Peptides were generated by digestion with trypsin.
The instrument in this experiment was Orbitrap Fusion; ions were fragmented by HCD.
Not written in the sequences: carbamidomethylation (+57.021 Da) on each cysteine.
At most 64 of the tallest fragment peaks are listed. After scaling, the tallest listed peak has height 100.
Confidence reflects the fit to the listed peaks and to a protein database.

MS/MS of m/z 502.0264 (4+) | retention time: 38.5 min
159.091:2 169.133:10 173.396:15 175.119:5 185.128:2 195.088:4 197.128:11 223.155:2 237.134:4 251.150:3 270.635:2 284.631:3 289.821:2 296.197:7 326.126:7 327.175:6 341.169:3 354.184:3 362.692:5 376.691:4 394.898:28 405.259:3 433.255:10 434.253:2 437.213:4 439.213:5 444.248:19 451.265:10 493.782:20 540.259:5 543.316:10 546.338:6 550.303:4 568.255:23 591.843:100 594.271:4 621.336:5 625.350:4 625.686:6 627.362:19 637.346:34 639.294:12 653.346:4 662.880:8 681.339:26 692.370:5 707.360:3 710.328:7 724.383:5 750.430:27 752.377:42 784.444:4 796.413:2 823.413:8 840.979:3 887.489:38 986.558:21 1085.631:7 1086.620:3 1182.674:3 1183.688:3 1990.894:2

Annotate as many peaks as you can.
175.119 [y1 +R] | 451.265 [y3 +YL] | 637.346 [y4 +W] | 750.430 [y5 +I] | 887.489 [y6 +H] | 444.248 [y6++] | 986.558 [y7 +V] | 493.782 [y7++] | 1085.631 [y8 +V] | 543.316 [y8++] | 1182.674 [y9 +P] | 591.843 [y9++] | 394.898 [y9+++] | 627.362 [y10++ +A] | 662.880 [y11++ +A] | 625.350 [y16+++] | 326.126 [b3 +MGH] | 439.213 [b4 +I] | 568.255 [b5 +E] | 284.631 [b5++] | 681.339 [b6 +L] | 341.169 [b6++] | 752.377 [b7 +A] | 376.691 [b7++] | 823.413 [b8 +A] | 433.255 [y3-H2O] | 540.259 [a5] | 653.346 [a6] | 724.383 [a7] | 169.133 [PV-CO internal] | 185.128 [LA internal] | 195.088 [GH internal] | 197.128 [PV internal] | 223.155 [HI-CO internal] | 237.134 [VH internal] | 251.150 [HI internal] | 296.197 [PVV internal] | 437.213 [GHIE internal] | 546.338 [PVVHI internal] | 159.091 [immonium W] | 625.686 [y16+++ iso1] | 1183.688 [y9 iso1]

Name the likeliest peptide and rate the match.
- MGHIELAAPVVHIWYLR (confidence 99%)

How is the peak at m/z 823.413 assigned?
m/z 823.413 is b8: the first 8 residues (MGHIELAA), charge 1+.